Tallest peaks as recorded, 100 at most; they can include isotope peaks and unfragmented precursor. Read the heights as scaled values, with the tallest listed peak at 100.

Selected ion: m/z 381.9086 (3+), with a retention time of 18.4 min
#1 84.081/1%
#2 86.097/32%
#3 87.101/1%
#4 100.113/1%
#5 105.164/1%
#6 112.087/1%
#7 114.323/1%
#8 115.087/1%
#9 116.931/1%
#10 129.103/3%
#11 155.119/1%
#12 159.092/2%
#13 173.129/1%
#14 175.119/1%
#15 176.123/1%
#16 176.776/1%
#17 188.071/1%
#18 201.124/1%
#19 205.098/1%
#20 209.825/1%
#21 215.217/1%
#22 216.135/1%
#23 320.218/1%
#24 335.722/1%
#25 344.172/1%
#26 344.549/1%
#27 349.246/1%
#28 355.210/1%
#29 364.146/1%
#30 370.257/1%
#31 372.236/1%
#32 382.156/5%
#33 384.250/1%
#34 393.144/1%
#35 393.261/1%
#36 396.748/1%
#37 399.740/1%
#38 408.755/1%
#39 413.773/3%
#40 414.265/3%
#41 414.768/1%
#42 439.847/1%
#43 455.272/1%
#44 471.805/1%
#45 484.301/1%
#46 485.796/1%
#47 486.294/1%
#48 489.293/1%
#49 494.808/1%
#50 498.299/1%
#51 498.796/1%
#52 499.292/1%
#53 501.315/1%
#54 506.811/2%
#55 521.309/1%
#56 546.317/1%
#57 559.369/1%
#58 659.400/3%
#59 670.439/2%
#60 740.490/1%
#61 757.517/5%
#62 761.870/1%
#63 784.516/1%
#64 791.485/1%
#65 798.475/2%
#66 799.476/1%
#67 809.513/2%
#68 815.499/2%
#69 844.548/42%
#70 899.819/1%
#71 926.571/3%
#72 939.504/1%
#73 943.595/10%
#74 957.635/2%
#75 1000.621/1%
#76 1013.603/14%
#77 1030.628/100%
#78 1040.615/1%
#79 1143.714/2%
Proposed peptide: ISKRLGKRW (confident, 99%)
Share of listed intensity explained: 68%; Cleavages seen: 7 of 8
Fragment matches: 84.081: Imm-K-NH3, 86.097: Imm-L/I, 87.101: Imm-L/I 13C, 112.087: Imm-R-NH3, 159.092: Imm-W, 173.129: a(2), 201.124: b(2), 205.098: y(1), 216.135: internal SK, 344.172: y(2)-NH3, 372.236: internal SKR, 399.740: y(6)-NH3^2, 489.293: y(3), 506.811: y(8)-H2O^2, 546.317: y(4), 659.400: y(5), 798.475: y(6)-NH3, 799.476: y(6)-NH3 13C, 815.499: y(6), 926.571: y(7)-NH3, 943.595: y(7), 1013.603: y(8)-NH3, 1030.628: y(8), 1143.714: parent

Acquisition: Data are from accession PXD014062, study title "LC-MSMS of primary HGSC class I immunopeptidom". The sample material stems from Homo sapiens. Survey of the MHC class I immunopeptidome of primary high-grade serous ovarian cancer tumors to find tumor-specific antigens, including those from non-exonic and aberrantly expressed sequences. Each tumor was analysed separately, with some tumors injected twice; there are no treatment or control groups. Conditions of this sample: material: ovarian tumor tissue; clinical group: high-grade serous ovarian carcinoma; extract: MHC class I immunoprecipitated peptides (W6/32). Keep in mind that nobody digested this sample with a protease before measuring it. The mass spectrometer used for acquisition was Q Exactive HF.